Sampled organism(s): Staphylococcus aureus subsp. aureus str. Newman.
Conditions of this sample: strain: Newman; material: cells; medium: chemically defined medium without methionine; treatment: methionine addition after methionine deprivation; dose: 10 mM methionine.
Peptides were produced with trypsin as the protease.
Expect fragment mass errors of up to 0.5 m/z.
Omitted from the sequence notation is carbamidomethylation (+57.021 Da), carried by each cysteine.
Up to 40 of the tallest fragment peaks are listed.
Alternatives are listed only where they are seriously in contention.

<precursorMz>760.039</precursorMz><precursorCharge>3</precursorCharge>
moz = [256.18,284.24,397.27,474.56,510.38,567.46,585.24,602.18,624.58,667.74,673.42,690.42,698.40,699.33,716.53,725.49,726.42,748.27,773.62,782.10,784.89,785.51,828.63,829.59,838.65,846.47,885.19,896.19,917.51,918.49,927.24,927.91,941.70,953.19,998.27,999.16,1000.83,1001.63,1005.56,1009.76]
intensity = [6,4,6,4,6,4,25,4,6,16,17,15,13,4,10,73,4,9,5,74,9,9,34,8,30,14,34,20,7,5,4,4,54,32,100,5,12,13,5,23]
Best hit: EMLNDLIDSNKGPFNDNTIK
How sure: near certain
Modified residues: none
Elemental formula: C97H156N26O35S
Monoisotopic mass: 2277.0947 Da
Intensity explained: 46%
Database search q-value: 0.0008
Source protein: DAHP synthetase-chorismate mutase (NWMN_1630, A0A0H3K927)
Protein positions: 52-71
Protein's organism: Staphylococcus aureus
Observed mass: 2277.095 Da
Peaks accounted for: 567.46 y10^2+, 585.24 b5-H2O, 624.58 y11^2+, 673.42 y18^3+, 698.40 b6-H2O, 716.53 b6 or y13-H2O^2+, 725.49 y13^2+, 782.10 y14^2+, 838.65 y15^2+, 896.19 y16^2+, 953.19 y17^2+, 1005.56 y9, 1009.76 y18^2+